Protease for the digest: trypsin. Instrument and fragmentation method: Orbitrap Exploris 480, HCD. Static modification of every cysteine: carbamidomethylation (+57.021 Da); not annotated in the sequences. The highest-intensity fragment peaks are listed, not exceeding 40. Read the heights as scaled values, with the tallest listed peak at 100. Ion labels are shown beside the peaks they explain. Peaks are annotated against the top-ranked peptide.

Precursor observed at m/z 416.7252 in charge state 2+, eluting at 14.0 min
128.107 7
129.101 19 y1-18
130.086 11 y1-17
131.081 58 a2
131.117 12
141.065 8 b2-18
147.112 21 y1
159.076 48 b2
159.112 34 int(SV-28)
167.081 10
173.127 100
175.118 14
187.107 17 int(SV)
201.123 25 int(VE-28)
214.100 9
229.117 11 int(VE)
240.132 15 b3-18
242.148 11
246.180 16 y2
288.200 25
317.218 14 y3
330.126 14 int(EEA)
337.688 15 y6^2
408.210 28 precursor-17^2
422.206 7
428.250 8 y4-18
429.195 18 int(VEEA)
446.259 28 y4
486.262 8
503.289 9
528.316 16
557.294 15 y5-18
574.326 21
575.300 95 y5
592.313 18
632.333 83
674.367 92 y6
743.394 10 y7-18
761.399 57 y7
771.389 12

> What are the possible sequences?
ASVEEAVK
ID confidence: 99%
Next best: -

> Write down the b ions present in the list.
b2.

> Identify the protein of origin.
Hydroxysteroid dehydrogenase-like protein 2 (dhs-6, Q09979), residues 82 to 89.

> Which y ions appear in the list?
y1, y2, y3, y4, y5, y6 and y7.